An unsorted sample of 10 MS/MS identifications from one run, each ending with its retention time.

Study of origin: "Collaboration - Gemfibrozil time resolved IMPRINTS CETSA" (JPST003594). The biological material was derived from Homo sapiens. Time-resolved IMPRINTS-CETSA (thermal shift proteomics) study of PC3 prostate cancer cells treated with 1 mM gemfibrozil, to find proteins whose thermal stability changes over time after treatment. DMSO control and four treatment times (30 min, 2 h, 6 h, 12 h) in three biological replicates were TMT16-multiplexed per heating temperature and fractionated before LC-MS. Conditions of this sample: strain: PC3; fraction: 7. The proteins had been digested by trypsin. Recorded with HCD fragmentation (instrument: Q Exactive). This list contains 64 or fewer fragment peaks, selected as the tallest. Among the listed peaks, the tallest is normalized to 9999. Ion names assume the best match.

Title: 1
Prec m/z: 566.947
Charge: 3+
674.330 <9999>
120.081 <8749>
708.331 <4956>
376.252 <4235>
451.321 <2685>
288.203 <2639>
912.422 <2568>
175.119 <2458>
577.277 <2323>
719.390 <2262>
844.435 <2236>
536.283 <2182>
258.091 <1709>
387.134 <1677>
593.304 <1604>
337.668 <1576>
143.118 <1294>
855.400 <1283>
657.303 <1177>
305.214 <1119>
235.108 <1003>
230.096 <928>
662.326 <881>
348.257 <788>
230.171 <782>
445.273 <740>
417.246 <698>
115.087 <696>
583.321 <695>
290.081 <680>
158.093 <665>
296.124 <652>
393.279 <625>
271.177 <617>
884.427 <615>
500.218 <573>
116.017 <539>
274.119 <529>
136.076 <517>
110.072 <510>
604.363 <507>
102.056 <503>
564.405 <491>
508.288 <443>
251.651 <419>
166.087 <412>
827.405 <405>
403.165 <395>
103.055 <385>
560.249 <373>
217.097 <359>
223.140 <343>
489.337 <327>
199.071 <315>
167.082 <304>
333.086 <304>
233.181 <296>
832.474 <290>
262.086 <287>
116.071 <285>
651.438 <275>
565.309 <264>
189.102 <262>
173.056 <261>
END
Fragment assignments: 102.056: Imm-E, 120.081: Imm-F, 158.093: y1-NH3, 173.056: int GN[Deamidated], 175.119: y1, 230.096: int PC[Carbamidomethyl]-CO, 258.091: int PC[Carbamidomethyl], 262.086: int C[Carbamidomethyl]E-CO, 271.177: y2-NH3, 288.203: y2, 290.081: int C[Carbamidomethyl]E, 305.214: whole tag, 333.086: int C[Carbamidomethyl]GN[Deamidated], 337.668: y5++, 348.257: a1, 376.252: b1, 387.134: int PC[Carbamidomethyl]E, 403.165: int C[Carbamidomethyl]EL, 417.246: y3, 500.218: int IPC[Carbamidomethyl]E, 508.288: a2, 536.283: b2, 560.249: y4-NH3, 565.309: a3, 577.277: y4, 593.304: b3, 657.303: y5-NH3, 674.330: y5, 708.331: b4, 827.405: y7-NH3, 844.435: y7, 855.400: b5, 884.427: a6, 912.422: b6
Proposed peptides:
1. [TMTpro]-AC[Carbamidomethyl]GN[Deamidated]FGIPC[Carbamidomethyl]ELR (0.99)
Recorded at 56.0 min

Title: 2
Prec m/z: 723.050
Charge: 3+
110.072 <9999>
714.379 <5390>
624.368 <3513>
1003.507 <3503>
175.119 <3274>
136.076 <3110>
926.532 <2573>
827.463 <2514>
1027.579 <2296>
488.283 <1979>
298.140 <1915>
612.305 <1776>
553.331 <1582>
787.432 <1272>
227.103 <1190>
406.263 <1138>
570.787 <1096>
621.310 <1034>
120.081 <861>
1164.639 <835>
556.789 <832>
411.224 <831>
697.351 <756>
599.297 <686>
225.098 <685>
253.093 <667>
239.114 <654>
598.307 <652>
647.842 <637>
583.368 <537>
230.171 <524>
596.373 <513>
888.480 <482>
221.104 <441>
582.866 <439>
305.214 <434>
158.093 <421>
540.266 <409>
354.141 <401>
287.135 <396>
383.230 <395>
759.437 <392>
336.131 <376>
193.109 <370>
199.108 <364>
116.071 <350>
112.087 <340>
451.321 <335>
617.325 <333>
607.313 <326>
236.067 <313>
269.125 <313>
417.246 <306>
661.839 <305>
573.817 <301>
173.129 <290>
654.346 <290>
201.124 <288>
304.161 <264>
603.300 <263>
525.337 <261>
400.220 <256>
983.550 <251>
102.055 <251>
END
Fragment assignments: 102.055: Imm-E, 110.072: Imm-H, 112.087: Imm-R-NH3, 120.081: Imm-F, 136.076: Imm-Y, 158.093: y1-NH3, 173.129: int TV-CO, 175.119: y1, 199.108: int PE-CO, 201.124: int TV, 221.104: int HT-H2O, 225.098: int N[Deamidated]H-CO, 227.103: int PE, 239.114: int HT, 253.093: int N[Deamidated]H, 287.135: y2-NH3, 298.140: int PEA, 304.161: y2, 305.214: whole tag, 336.131: int TN[Deamidated]H-H2O, 354.141: int TN[Deamidated]H, 400.220: y3-NH3, 406.263: b1, 411.224: int LPEA, 417.246: y3, 488.283: y4, 525.337: a2, 540.266: int PEALE, 553.331: b2, 570.787: b7++, 573.817: y10-H2O++, 596.373: a3, 612.305: b8-H2O++, 617.325: y5, 621.310: b8++, 624.368: b3, 661.839: b9-H2O++, 697.351: y6-NH3, 714.379: y6, 759.437: a4, 787.432: b4, 827.463: y7, 888.480: b5, 926.532: y8, 1003.507: b6, 1027.579: y9, 1164.639: y10
Proposed peptides:
1. [TMTpro]-TFAYTN[Deamidated]HTVLPEALER (0.99)
Recorded at 53.2 min

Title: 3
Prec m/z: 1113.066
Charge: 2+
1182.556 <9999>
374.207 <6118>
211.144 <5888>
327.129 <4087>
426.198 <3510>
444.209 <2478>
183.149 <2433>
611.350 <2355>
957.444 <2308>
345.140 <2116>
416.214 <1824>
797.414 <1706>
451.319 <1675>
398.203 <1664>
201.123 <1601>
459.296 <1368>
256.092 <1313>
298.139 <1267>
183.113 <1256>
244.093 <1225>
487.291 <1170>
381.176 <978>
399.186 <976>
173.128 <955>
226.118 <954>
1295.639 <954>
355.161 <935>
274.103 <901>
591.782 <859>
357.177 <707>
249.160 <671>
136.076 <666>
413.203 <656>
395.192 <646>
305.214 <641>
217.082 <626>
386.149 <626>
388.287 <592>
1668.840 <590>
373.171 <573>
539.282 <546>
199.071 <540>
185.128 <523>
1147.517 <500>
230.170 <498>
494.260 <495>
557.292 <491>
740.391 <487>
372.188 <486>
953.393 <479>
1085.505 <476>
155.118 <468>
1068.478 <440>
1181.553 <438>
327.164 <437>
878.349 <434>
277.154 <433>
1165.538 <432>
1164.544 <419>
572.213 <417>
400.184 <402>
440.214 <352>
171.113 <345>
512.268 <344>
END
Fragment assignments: 136.076: Imm-Y, 173.128: int TV-CO, 183.113: int TV-H2O, 183.149: int IP-CO, 199.071: int DT-H2O, 201.123: int TV, 211.144: int IP, 217.082: int DT, 226.118: int PQ, 244.093: b3, 249.160: int LY-CO, 256.092: int GDT-H2O, 274.103: int GDT, 277.154: int LY, 305.214: whole tag, 327.129: b4-H2O, 345.140: b4, 373.171: int GDTV, 374.207: int PLY, 386.149: int PQC[Carbamidomethyl], 416.214: a5, 426.198: b5-H2O, 444.209: b5, 451.319: y1, 487.291: int IPLY, 539.282: b6-H2O, 557.292: b6, 572.213: int PQC[Carbamidomethyl]GE, 611.350: y2, 740.391: y3, 797.414: y4, 957.444: y5, 1068.478: y6-NH3, 1085.505: y6, 1164.544: y7-H2O, 1165.538: y7-NH3, 1182.556: y7, 1295.639: y8, 1668.840: y11
Proposed peptides:
1. AGDTVIPLYIPQC[Carbamidomethyl]GEC[Carbamidomethyl]K[TMTpro] (0.99)
Recorded at 60.1 min

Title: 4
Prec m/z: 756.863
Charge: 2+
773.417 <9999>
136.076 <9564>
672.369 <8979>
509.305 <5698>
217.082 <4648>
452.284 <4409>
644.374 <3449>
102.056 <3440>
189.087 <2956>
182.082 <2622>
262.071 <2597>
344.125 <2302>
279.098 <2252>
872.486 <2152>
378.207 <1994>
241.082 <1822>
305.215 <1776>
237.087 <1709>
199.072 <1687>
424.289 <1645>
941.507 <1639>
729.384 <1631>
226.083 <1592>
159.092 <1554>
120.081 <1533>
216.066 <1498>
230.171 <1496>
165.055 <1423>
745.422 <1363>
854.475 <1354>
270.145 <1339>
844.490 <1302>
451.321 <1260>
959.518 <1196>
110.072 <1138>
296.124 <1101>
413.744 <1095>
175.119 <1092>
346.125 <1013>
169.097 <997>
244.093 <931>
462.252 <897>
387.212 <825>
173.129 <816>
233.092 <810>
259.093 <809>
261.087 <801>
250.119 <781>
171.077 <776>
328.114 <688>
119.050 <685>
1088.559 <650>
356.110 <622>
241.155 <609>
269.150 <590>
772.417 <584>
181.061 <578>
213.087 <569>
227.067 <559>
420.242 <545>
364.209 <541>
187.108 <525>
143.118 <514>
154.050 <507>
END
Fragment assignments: 102.056: Imm-E, 120.081: Imm-F, 136.076: Imm-Y, 169.097: int VS-H2O, 182.082: y1, 187.108: int VS, 189.087: int SE-CO, 199.072: int SE-H2O, 217.082: int SE, 226.083: int EN-H2O, 241.082: int EE-H2O, 244.093: int EN, 259.093: int EE, 279.098: y2-NH3, 296.124: y2, 305.215: whole tag, 328.114: int SEE-H2O, 346.125: int SEE, 424.289: a1, 452.284: b1, 509.305: b2, 644.374: a3, 672.369: b3, 745.422: a4, 773.417: b4, 844.490: a5, 854.475: b5-H2O, 872.486: b5, 941.507: b6-H2O, 959.518: b6, 1088.559: b7
Proposed peptides:
1. [TMTpro]-FGYTVSEENY (0.99)
Recorded at 58.6 min

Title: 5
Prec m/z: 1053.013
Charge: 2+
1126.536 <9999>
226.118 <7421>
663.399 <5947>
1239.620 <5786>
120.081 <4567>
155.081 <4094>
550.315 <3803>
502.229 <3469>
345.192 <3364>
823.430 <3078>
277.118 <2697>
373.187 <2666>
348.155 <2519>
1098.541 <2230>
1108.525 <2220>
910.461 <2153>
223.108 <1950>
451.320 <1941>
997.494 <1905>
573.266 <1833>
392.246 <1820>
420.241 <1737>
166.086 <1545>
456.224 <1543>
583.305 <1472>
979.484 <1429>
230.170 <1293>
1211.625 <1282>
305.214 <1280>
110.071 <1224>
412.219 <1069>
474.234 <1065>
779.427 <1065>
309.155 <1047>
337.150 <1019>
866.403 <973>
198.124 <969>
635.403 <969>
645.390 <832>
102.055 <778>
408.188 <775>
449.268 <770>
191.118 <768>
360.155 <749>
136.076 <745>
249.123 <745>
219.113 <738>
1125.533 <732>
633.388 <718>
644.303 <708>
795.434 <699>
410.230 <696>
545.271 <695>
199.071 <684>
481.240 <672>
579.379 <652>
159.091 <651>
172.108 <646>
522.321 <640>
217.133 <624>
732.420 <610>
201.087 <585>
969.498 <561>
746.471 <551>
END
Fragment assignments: 102.055: Imm-E, 120.081: Imm-F, 155.081: int PG, 166.086: y1, 191.118: int AF-CO, 201.087: int EA, 219.113: int AF, 223.108: y2, 226.118: int PGA, 249.123: int FE-CO, 277.118: int FE, 305.214: whole tag, 348.155: int AFE, 373.187: int PGAF, 392.246: b1, 449.268: b2, 502.229: int PGAFE, 522.321: a3, 550.315: b3, 573.266: int PGAFEA, 635.403: a4, 645.390: b4-H2O, 663.399: b4, 795.434: a5, 823.430: b5, 866.403: y9, 910.461: b6, 969.498: a7, 979.484: y10, 997.494: b7, 1098.541: a8, 1108.525: y11, 1126.536: b8, 1211.625: a9, 1239.620: b9
Proposed peptides:
1. [TMTpro]-SGTIC[Carbamidomethyl]SSELPGAFEAAGF (0.99)
Recorded at 73.5 min

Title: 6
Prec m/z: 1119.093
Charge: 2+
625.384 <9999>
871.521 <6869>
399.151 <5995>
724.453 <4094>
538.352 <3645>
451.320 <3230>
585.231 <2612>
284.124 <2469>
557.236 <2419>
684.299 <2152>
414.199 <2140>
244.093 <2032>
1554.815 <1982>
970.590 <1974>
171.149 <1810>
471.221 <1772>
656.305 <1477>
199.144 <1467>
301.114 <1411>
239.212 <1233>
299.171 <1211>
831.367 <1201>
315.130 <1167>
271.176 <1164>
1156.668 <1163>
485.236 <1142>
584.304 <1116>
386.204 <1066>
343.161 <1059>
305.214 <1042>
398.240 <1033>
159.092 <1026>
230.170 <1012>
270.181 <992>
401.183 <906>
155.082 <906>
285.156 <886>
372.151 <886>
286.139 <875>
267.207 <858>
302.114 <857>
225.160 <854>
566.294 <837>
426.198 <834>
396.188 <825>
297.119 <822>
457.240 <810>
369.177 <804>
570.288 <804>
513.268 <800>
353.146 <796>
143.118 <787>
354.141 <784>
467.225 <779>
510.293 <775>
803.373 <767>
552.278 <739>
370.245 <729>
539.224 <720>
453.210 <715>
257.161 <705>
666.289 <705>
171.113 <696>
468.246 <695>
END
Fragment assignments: 143.118: int VA-CO, 155.082: int PG, 159.092: Imm-W, 171.113: int VA, 171.149: a2, 199.144: b2, 244.093: int ADG, 270.181: b3, 284.124: int PGE, 286.139: int VAD, 299.171: int GAGL, 301.114: int DGAG, 302.114: int DW, 305.214: whole tag, 315.130: int ADGA, 343.161: int VADG, 399.151: int PGED, 401.183: int DWV, 451.320: y1, 513.268: b6, 538.352: y2, 552.278: b7-H2O, 570.288: b7, 585.231: int PGEDW, 625.384: y3, 684.299: int PGEDWV, 724.453: y4, 871.521: y5, 970.590: y6, 1156.668: y7, 1554.815: y11
Proposed peptides:
1. VVADGAGLPGEDWVFVSSK[TMTpro] (0.99)
Recorded at 65.8 min

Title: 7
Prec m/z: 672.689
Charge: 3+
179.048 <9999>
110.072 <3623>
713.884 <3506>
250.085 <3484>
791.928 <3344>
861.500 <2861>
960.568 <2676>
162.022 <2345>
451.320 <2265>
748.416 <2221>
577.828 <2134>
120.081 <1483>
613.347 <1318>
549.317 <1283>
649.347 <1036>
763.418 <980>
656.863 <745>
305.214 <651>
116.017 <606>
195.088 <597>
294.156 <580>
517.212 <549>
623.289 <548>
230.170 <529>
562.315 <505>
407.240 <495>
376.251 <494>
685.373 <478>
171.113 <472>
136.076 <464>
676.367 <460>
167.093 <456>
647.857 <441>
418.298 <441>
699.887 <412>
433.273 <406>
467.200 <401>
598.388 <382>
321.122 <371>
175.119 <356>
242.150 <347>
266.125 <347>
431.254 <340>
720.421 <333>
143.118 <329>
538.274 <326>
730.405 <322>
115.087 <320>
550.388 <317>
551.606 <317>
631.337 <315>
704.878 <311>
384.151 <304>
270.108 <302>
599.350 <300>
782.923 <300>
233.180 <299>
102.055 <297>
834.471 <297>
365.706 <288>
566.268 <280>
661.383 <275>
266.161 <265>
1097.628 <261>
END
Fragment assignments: 102.055: Imm-E, 110.072: Imm-H, 143.118: int GL-CO, 167.093: int HG-CO, 171.113: int GL, 179.048: y1, 195.088: int HG, 242.150: int GLA, 250.085: y2, 266.125: int HGA, 294.156: int VHG, 305.214: whole tag, 321.122: y3, 376.251: b1, 407.240: int LVHG, 433.273: b2, 549.317: b8++, 562.315: b3, 577.828: b9++, 613.347: b10++, 631.337: b4-H2O, 647.857: b11-H2O++, 649.347: b4, 656.863: b11++, 676.367: b12-H2O++, 685.373: b12++, 704.878: b13-H2O++, 713.884: b13++, 720.421: a5, 730.405: b5-H2O, 748.416: b5, 763.418: b14++, 782.923: b15-H2O++, 791.928: b15++, 861.500: b6, 960.568: b7, 1097.628: b8
Proposed peptides:
1. [TMTpro]-AGESVLVHGASGGVGLAAC[Carbamidomethyl] (0.99)
Recorded at 51.4 min

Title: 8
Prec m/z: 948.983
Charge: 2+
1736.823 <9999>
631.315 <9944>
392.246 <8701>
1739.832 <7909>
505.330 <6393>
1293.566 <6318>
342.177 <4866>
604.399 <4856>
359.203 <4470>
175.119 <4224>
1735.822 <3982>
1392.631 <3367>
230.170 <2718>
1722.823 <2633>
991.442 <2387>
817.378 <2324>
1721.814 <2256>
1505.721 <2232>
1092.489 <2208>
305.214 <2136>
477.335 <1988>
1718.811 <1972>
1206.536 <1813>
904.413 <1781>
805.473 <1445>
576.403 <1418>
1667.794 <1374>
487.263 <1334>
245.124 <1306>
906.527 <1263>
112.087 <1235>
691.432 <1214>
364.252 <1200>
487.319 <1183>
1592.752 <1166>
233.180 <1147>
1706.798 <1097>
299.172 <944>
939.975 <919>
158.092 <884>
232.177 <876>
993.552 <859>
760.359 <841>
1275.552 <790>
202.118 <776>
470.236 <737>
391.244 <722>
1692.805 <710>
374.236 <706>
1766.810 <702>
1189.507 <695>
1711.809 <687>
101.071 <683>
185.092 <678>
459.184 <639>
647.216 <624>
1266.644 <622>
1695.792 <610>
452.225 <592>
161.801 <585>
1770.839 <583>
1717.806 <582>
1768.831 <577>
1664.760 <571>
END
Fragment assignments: 101.071: Imm-Q, 112.087: Imm-R-NH3, 158.092: y1-NH3, 175.119: y1, 185.092: int PS, 245.124: y2-NH3, 305.214: whole tag, 342.177: y3-NH3, 359.203: y3, 364.252: a1, 392.246: b1, 470.236: y4-NH3, 477.335: a2, 487.263: y4, 487.319: b2-H2O, 505.330: b2, 576.403: a3, 604.399: b3, 631.315: y6, 691.432: b4, 760.359: y7, 805.473: b5, 817.378: y8, 904.413: y9, 906.527: b6, 939.975: precursor-H2O++, 991.442: y10, 993.552: b7, 1092.489: y11, 1189.507: y12-NH3, 1206.536: y12, 1266.644: b10, 1275.552: y13-H2O, 1293.566: y13, 1392.631: y14, 1505.721: y15
Proposed peptides:
1. [TMTpro]-SLVSNTSSGEGSQPSR (0.99)
Recorded at 32.1 min

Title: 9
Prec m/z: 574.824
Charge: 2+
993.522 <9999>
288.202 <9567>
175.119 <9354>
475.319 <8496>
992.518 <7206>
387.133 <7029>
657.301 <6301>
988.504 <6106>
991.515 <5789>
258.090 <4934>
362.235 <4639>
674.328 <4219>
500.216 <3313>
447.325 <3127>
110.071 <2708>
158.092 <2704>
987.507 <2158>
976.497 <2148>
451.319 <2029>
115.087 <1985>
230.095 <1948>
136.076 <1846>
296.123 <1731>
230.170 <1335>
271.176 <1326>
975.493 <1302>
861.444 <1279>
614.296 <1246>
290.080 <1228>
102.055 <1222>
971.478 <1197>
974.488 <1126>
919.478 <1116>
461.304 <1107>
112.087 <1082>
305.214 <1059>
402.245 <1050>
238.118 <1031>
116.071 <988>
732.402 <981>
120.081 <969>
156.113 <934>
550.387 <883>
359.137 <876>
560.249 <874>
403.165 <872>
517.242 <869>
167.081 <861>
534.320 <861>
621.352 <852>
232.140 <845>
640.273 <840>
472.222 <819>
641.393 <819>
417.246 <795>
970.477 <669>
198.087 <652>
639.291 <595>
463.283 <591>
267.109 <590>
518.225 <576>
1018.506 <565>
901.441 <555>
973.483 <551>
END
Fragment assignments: 102.055: Imm-E, 112.087: Imm-R-NH3, 158.092: y1-NH3, 175.119: y1, 271.176: y2-NH3, 288.202: y2, 305.214: whole tag, 362.235: b1, 387.133: int PC[Carbamidomethyl]E, 403.165: int C[Carbamidomethyl]EL, 417.246: y3, 447.325: a2, 475.319: b2, 500.216: int IPC[Carbamidomethyl]E, 560.249: y4-NH3, 657.301: y5-NH3, 674.328: y5, 732.402: b4, 861.444: b5
Proposed peptides:
1. [TMTpro]-GIPC[Carbamidomethyl]ELR (0.98)
Recorded at 40.2 min

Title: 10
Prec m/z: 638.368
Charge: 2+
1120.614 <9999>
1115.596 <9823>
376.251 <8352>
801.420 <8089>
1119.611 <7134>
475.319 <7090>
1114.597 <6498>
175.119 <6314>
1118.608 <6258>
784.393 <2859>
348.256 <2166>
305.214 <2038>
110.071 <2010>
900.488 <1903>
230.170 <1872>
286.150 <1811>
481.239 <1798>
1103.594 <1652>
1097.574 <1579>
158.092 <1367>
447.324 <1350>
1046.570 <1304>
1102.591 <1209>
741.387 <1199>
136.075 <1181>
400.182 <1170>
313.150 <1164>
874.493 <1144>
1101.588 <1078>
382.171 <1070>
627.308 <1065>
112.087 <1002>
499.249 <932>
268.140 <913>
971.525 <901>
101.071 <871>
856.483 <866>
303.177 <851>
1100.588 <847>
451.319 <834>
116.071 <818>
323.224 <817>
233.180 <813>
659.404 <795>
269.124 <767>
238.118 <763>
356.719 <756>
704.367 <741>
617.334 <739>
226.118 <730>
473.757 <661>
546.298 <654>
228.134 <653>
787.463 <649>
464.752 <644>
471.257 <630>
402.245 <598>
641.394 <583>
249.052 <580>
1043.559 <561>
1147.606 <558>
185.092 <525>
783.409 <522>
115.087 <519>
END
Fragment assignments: 101.071: Imm-Q, 112.087: Imm-R-NH3, 158.092: y1-NH3, 175.119: y1, 286.150: y2-NH3, 303.177: y2, 305.214: whole tag, 313.150: int PSAG, 348.256: a1, 376.251: b1, 400.182: int PSAGS, 402.245: y3, 447.324: a2, 475.319: b2, 499.249: int PSAGSV, 546.298: y5, 617.334: y6, 641.394: b4-H2O, 659.404: b4, 704.367: y7, 783.409: y8-H2O, 784.393: y8-NH3, 787.463: b6, 801.420: y8, 856.483: b7-H2O, 874.493: b7, 900.488: y9
Proposed peptides:
1. [TMTpro]-AVPSAGSVQR (0.99)
Recorded at 31.2 min